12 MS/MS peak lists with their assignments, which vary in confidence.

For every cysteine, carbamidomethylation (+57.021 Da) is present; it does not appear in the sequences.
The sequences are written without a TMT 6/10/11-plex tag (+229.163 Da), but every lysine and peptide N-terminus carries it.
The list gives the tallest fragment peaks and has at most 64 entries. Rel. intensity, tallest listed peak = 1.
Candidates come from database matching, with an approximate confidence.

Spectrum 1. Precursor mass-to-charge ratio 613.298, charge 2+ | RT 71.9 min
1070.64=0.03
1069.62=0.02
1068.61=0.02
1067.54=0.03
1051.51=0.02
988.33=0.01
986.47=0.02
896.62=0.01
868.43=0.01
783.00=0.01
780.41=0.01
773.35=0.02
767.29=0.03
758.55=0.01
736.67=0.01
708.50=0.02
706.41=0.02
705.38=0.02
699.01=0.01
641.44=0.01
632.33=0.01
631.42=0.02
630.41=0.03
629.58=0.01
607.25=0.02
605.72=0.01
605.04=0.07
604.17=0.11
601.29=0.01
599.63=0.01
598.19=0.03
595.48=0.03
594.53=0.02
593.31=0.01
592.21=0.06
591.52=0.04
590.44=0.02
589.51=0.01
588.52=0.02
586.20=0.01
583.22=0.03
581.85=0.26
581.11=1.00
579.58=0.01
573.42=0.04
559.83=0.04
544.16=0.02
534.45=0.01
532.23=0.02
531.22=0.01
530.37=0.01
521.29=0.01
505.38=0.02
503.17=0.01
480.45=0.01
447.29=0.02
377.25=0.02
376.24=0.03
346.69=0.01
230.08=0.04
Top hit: none found

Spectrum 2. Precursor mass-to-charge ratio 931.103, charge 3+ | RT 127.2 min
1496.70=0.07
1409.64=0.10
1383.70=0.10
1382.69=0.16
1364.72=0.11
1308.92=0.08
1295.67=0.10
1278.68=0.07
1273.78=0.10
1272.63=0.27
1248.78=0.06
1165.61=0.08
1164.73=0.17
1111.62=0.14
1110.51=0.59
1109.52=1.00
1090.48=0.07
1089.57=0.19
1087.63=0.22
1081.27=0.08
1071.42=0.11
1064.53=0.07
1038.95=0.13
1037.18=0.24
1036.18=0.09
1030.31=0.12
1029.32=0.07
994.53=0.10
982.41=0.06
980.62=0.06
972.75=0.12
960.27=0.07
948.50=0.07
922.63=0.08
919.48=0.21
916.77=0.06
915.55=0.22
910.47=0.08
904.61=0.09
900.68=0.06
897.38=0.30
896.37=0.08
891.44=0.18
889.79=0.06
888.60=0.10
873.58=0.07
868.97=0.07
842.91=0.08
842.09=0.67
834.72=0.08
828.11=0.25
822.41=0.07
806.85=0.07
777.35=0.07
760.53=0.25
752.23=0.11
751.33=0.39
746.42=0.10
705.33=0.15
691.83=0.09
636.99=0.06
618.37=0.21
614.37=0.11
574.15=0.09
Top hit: LCDFGSATTISHYPDYSWSAQR (high, 98%)
Identified fragments:
1109.52,y(9)
842.09,b(13)++
1110.51,y(9) M+1
751.33,b(12)-H2O++
897.38,y(7)
1272.63,y(10)
760.53,b(12)++
1087.63,y(19)++
618.37,b(3)
891.44,b(6)-H2O
1382.69,b(11)
705.33,y(11)++
1364.72,b(11)-H2O
994.53,y(8)-H2O
1273.78,y(10) M+1
1383.70,b(11) M+1
1295.67,b(10)
1409.64,y(11)
691.83,b(11)++
822.41,b(5)
1496.70,y(12)
980.62,b(7)
636.99,y(10)++

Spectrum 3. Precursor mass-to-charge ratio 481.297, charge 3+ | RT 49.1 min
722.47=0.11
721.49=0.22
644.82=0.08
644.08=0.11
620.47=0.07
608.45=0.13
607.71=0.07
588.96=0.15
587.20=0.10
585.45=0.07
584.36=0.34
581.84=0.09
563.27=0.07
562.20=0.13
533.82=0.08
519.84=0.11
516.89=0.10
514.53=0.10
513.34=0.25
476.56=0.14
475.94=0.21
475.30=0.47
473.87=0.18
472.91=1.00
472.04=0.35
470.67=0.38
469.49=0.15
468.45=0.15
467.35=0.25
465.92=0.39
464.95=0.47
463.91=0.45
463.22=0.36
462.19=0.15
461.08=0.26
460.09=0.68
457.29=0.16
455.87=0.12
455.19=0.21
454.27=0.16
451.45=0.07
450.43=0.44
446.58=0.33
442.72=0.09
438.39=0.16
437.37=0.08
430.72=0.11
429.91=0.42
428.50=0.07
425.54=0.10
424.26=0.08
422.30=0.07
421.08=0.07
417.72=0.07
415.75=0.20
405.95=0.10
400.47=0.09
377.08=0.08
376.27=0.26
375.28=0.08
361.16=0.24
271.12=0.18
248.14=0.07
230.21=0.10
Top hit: GLAHLHAHK (low, 55%)
Identified fragments:
475.30,precursor-H2O+++
429.91,b(6)++
584.36,y(3)
376.27,y(1)
513.34,y(2)
361.16,y(4)++ or b(5)++
721.49,b(5) or y(4)
608.45,b(4)
514.53,y(2) M+1
533.82,b(8)++
377.08,y(1) M+1
417.72,y(5)++
585.45,y(3) M+1

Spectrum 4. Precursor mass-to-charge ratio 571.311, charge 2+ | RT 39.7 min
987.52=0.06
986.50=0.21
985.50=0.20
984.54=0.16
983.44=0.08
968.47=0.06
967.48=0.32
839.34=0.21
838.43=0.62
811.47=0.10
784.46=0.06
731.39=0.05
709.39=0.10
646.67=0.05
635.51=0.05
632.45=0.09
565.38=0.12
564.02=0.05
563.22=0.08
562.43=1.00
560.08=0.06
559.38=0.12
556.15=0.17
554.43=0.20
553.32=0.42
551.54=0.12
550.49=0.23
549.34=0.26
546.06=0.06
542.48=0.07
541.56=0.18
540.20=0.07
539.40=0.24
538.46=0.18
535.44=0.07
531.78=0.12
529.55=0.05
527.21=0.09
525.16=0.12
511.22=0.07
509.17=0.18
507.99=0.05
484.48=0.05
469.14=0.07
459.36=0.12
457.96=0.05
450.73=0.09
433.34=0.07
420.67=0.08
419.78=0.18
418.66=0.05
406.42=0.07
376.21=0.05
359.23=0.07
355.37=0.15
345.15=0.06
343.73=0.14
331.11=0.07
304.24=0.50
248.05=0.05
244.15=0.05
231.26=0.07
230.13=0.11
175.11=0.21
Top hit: TQLHEER (low, 45%)
Identified fragments:
562.43,precursor-H2O++
838.43,b(5)
304.24,y(2)
967.48,b(6)
839.34,b(5) M+1
175.11,y(1)
419.78,b(5)++
355.37,b(4)++
459.36,b(2)
709.39,b(4)
811.47,y(6)
331.11,b(1)
433.34,y(3)
968.47,b(6) M+1

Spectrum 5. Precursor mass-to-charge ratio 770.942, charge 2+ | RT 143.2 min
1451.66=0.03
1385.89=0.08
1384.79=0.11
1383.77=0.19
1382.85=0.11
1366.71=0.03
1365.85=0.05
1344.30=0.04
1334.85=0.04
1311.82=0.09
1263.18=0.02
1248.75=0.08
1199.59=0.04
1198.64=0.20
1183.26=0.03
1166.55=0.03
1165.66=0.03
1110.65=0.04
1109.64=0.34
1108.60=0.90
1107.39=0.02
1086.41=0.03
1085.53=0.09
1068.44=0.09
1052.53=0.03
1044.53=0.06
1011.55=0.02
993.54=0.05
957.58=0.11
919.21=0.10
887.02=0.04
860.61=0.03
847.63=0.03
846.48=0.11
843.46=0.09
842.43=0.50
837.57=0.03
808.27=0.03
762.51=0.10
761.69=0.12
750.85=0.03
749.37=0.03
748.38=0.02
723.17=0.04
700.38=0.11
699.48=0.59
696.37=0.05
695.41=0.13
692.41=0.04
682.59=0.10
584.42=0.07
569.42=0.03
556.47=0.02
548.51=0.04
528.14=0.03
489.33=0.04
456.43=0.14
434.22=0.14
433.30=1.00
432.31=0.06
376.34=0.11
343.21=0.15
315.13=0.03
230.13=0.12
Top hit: no peptide assigned

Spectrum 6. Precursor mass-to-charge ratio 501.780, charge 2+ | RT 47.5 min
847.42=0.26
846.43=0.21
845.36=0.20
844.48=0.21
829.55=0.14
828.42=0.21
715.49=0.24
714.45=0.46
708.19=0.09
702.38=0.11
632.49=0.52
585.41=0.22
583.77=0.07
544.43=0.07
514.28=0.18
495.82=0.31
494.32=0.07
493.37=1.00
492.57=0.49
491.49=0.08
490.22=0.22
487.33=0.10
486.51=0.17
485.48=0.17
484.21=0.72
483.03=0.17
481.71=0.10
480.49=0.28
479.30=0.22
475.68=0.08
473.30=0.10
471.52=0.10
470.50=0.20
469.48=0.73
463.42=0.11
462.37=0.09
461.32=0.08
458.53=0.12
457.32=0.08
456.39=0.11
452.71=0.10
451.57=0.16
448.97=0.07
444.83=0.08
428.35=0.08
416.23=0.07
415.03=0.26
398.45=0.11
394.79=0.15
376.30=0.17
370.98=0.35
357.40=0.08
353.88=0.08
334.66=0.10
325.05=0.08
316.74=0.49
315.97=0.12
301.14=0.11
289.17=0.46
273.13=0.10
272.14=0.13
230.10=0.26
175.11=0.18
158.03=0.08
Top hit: ANVAEGGR (medium, 70%)
Identified fragments:
492.57,precursor-H2O++
289.17,y(3)
714.45,b(5)
715.49,b(5) M+1
585.41,b(4)
828.42,b(7)
175.11,y(1)
514.28,b(3)
829.55,b(7) M+1
272.14,y(3)-NH3
301.14,b(1)
702.38,y(7)
158.03,y(1)-NH3

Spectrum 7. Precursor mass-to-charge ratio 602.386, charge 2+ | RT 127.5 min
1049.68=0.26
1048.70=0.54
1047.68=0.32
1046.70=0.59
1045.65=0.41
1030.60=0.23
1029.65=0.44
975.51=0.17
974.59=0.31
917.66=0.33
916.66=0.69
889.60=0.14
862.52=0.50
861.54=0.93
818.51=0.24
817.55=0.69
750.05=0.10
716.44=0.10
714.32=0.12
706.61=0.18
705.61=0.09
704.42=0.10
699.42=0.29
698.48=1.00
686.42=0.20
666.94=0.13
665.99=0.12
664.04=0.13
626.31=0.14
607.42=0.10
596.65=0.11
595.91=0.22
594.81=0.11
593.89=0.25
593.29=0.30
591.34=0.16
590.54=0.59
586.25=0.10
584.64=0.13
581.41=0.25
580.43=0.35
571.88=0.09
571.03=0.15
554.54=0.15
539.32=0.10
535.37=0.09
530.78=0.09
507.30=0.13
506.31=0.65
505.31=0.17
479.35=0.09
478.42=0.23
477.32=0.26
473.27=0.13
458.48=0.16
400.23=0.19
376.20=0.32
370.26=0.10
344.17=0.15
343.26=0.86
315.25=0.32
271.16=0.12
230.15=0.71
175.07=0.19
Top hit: LYPTLVIR (fairly high, 90%)
Identified fragments:
698.48,y(6)
861.54,y(7)
343.26,b(1)
916.66,b(6)
817.55,b(5)
506.31,b(2)
862.52,y(7) M+1
1029.65,b(7)
917.66,b(6) M+1
315.25,a(1)
593.29,precursor-H2O++
699.42,y(6) M+1
818.51,b(5) M+1
1030.60,b(7) M+1
686.42,b(4)-H2O
175.07,y(1)
507.30,b(2) M+1
271.16,y(2)-NH3
704.42,b(4)
370.26,y(3)-NH3

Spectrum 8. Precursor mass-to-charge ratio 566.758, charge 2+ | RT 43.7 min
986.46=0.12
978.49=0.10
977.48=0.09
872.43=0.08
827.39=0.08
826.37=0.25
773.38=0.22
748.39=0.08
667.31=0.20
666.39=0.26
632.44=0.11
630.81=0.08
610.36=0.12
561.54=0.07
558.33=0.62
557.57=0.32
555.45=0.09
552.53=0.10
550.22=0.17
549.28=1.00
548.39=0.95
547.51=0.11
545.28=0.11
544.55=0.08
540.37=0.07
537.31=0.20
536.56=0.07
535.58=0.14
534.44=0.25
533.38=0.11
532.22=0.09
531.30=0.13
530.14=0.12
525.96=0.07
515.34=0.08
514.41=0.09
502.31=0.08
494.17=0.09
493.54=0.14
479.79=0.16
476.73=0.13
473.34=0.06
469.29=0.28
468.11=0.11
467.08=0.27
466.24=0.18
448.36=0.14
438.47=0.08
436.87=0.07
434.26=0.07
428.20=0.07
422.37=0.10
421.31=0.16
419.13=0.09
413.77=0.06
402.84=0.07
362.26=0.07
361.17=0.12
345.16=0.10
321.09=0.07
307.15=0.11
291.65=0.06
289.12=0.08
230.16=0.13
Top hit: HVAECCQ (low, 50%)
Identified fragments:
557.57,precursor-H2O++
467.08,y(3)
666.39,b(4)
826.37,b(5)
537.31,b(3)
466.24,b(2)
448.36,b(2)-H2O
986.46,b(6)
468.11,y(3) M+1
307.15,y(2)
827.39,b(5) M+1
289.12,y(2)-H2O
413.77,b(5)++

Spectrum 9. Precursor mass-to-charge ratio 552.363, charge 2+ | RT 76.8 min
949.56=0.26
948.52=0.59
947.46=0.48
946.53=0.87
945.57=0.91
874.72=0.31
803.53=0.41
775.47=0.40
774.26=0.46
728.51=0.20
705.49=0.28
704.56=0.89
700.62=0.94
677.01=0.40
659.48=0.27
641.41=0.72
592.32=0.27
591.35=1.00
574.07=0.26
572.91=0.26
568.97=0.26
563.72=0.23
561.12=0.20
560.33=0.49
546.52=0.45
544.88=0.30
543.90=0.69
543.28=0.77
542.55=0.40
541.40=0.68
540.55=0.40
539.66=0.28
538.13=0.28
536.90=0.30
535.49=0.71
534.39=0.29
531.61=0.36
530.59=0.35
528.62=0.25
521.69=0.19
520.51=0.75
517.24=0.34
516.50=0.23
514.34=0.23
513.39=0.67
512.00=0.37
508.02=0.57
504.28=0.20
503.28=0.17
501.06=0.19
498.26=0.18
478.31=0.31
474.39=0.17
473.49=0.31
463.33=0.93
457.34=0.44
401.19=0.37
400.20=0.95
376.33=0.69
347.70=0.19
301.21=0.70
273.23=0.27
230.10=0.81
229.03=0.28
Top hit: IGIAGSK (low, 45%)
Identified fragments:
591.35,y(4)
400.20,b(2)
463.33,y(2)
704.56,y(5)
543.28,precursor-H2O++
641.41,b(5)
376.33,y(1)
513.39,b(3)
705.49,y(5) M+1
592.32,y(4) M+1
514.34,b(3) M+1
728.51,b(6)
503.28,y(3)-NH3

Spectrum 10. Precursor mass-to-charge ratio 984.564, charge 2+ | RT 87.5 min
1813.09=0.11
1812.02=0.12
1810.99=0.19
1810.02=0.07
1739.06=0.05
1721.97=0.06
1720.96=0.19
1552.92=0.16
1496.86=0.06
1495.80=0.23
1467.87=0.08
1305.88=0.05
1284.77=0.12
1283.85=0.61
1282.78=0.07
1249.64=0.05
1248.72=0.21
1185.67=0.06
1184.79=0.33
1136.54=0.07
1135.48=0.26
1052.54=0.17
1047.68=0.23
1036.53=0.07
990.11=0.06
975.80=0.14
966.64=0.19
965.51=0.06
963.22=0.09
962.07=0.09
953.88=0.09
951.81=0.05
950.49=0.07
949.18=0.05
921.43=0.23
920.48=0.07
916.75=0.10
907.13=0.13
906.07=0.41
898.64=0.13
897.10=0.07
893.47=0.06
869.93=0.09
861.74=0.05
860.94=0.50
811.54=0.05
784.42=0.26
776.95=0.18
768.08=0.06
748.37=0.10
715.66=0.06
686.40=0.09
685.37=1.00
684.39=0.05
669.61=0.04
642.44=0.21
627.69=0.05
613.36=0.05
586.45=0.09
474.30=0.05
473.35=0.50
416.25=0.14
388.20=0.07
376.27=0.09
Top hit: unknown

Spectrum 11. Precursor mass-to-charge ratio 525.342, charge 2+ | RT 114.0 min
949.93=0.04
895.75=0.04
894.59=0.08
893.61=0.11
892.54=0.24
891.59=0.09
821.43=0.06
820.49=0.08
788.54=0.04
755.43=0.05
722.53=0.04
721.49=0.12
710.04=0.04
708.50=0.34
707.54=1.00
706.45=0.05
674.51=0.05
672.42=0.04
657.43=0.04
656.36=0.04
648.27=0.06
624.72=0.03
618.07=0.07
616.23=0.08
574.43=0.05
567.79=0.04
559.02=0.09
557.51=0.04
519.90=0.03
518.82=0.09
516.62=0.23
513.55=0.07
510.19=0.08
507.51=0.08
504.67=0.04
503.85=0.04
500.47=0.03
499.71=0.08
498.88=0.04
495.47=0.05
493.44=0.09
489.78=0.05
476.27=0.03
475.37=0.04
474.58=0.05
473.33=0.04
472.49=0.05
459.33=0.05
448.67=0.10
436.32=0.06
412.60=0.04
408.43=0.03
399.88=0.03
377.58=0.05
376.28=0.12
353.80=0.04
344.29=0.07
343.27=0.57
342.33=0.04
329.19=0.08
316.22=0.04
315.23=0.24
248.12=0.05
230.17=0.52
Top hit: unassigned

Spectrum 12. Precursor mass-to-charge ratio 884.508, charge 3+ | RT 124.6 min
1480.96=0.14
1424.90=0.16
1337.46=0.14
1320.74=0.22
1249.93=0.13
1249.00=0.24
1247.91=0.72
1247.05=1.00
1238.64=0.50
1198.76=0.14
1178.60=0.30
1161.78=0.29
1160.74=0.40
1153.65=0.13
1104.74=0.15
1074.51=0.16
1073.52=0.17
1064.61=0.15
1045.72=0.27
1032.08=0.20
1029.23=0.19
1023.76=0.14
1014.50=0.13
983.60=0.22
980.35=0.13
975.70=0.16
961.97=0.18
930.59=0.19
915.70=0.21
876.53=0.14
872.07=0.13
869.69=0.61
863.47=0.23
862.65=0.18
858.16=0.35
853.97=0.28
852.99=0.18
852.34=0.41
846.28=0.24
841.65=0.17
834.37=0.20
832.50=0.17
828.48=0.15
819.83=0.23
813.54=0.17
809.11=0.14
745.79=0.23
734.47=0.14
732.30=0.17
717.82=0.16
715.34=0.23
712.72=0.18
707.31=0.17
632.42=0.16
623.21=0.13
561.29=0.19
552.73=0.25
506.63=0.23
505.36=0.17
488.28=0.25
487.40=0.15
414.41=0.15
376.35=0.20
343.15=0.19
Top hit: not identified

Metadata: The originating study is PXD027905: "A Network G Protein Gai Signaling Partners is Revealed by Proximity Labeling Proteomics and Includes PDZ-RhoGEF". The sample was taken from Homo sapiens. Cleavage enzyme: trypsin. Recorded with CID fragmentation (instrument: Orbitrap Fusion). The fragment scans are low resolution (about ±0.5 m/z).